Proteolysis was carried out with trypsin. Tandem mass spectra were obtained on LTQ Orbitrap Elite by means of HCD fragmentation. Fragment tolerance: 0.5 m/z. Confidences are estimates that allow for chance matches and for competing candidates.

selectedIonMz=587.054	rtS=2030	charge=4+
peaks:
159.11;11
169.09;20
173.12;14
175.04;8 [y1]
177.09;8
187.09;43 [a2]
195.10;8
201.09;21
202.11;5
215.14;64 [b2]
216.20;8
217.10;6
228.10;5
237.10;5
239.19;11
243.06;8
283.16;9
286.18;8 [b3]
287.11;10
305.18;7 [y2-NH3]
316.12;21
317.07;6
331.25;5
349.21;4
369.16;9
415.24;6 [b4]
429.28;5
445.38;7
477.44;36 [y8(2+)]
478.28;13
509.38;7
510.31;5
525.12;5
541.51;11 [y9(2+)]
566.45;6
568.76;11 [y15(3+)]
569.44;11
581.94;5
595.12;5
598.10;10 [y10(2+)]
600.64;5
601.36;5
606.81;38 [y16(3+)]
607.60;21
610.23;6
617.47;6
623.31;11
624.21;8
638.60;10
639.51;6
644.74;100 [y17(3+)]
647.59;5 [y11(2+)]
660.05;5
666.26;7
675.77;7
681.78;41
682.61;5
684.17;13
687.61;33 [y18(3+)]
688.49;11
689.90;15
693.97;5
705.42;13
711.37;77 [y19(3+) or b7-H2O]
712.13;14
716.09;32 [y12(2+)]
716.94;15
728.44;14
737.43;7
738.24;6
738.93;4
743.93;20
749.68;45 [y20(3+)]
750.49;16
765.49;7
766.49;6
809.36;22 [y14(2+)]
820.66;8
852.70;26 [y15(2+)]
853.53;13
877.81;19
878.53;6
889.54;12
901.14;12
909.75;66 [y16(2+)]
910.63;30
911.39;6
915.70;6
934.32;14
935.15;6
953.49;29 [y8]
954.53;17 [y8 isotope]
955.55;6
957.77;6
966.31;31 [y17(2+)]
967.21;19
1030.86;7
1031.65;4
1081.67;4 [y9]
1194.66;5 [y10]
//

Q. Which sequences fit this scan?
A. VDAEINSSVHVLKPGQTM(+15.99)TFR
How sure: 98%
Alternative assignments: none

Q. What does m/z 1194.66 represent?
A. m/z 1194.66 corresponds to y10, i.e. the last 10 residues (LKPGQTMTFR), charge 1+.

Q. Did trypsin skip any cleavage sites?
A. There are none.

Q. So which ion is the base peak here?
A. The peak at m/z 644.74 is assigned to y17(3+), which represents the last 17 residues (INSSVHVLKPGQTMTFR), charge 3+.